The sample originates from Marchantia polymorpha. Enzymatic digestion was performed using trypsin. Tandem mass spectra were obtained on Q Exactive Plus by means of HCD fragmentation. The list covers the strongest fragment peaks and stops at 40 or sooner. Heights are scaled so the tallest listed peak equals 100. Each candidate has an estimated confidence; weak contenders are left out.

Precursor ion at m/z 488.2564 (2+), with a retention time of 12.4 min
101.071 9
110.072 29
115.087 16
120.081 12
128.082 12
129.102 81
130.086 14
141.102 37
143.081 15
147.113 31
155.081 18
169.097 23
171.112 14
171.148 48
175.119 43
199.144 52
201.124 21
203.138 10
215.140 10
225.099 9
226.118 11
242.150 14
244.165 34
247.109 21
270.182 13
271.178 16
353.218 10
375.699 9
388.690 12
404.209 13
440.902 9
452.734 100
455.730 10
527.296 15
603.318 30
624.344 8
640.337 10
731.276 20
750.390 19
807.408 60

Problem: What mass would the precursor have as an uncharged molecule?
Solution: Result 974.498 Da; calc: (m/z − 1.00728) × 2.

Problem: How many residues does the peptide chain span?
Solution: The peptide is 9 residues long.

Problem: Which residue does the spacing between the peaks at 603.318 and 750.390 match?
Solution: Spacing 147.072 -> phenylalanine (F), residue mass 147.068.

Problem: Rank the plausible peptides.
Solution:
  APGFGENRK - 99%

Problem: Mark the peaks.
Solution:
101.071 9 ?
110.072 29 ?
115.087 16 ?
120.081 12 imm. F
128.082 12 ?
129.102 81 y1-H2O
130.086 14 y1-NH3
141.102 37 a2
143.081 15 ?
147.113 31 y1
155.081 18 ?
169.097 23 b2
171.112 14 ?
171.148 48 ?
175.119 43 ?
199.144 52 ?
201.124 21 ?
203.138 10 ?
215.140 10 ?
225.099 9 ?
226.118 11 b3
242.150 14 ?
244.165 34 ?
247.109 21 ?
270.182 13 ?
271.178 16 ?
353.218 10 ?
375.699 9 y6^2+
388.690 12 ?
404.209 13 y7^2+
440.902 9 ?
452.734 100 y8^2+
455.730 10 ?
527.296 15 ?
603.318 30 y5
624.344 8 ?
640.337 10 ?
731.276 20 ?
750.390 19 y6
807.408 60 y7

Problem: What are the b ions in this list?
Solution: b2 and b3.